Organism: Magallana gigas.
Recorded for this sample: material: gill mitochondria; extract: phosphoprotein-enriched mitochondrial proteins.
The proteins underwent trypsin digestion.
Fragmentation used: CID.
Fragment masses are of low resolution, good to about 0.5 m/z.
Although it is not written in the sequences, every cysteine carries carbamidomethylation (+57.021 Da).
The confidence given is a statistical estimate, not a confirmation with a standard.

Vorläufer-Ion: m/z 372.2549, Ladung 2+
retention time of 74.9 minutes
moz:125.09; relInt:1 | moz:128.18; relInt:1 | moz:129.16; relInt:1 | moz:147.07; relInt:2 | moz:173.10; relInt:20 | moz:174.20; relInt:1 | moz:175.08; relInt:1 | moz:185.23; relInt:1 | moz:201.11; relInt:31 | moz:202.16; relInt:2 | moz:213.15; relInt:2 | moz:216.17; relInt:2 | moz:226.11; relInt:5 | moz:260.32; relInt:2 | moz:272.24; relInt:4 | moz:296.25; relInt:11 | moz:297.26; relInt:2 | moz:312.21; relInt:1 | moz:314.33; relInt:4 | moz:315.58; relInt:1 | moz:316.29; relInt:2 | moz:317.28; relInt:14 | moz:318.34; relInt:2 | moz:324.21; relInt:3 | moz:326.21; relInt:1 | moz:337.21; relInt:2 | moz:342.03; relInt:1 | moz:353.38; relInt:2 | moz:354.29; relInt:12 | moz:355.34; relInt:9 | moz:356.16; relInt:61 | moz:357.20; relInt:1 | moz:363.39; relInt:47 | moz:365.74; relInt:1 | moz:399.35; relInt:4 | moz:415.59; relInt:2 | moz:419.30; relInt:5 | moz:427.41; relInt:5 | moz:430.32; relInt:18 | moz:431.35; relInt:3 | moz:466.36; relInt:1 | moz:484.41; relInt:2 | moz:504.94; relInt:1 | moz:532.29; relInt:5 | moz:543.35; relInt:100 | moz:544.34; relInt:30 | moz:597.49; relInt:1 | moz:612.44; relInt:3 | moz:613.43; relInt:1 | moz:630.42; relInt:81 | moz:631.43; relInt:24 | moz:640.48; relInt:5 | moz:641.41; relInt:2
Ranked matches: {"ISLIGLK": 0.98}
Calculated mass: 742.4953 Da
Precursor mass error: -0.0 ppm
Explained intensity: 74%
Bonds covered: 6 of 6
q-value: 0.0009
Observed mass: 742.495 Da
Residues the ladder does not order: none
Interpreted peaks:
| m/z | ion |
|---|---|
| 543.35 | y5 |
| 630.42 | y6 |
| 363.39 | p-H2O^2 |
| 201.11 | b2 |
| 544.34 | y5 isotope |
| 631.43 | y6 isotope |
| 173.10 | a2 |
| 430.32 | y4 |
| 317.28 | y3 |
| 296.25 | b3-H2O |
| 427.41 | b4 |
| 272.24 | y5^2 |
| 314.33 | b3 |
| 399.35 | a4 |
| 431.35 | y4 isotope |
| 612.44 | y6-H2O |
| 260.32 | y2 |
| 484.41 | b5 |
| 147.07 | y1 |